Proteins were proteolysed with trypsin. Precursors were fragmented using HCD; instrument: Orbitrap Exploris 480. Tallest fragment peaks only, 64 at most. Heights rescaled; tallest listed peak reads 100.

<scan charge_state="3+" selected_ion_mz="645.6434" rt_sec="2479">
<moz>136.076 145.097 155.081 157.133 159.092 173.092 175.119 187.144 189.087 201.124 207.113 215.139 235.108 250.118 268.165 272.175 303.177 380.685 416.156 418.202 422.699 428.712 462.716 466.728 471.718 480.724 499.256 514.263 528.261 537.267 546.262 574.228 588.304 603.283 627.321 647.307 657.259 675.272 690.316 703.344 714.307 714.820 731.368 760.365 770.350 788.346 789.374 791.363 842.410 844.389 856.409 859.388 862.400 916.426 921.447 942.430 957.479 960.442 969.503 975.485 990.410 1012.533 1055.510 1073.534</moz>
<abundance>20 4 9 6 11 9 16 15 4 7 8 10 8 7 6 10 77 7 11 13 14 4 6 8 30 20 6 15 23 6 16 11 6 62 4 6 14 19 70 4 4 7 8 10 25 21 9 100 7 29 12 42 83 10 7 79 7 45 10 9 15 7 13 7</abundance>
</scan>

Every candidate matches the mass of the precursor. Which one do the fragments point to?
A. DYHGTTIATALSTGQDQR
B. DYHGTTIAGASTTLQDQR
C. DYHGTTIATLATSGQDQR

Answer: C

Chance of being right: 99%
Annotated peaks: {"175.119": "y1", "303.177": "y2", "418.202": "y3", "546.262": "y4", "603.283": "y5", "690.316": "y6", "791.363": "y7", "862.400": "y8", "975.485": "y9", "416.156": "b3", "574.228": "b5", "675.272": "b6", "859.388": "b8", "960.442": "b9", "480.724": "b9(2+)", "1073.534": "b10", "537.267": "b10(2+)", "844.389": "y8-H2O", "422.699": "y8-H2O(2+)", "957.479": "y9-H2O", "657.259": "b6-H2O", "770.350": "b7-H2O", "942.430": "b9-H2O", "471.718": "b9-H2O(2+)", "1055.510": "b10-H2O", "145.097": "internal AT-CO", "155.081": "internal AT-H2O", "173.092": "internal AT", "187.144": "internal TI-CO", "189.087": "internal TS", "215.139": "internal TI", "136.076": "immonium Y"}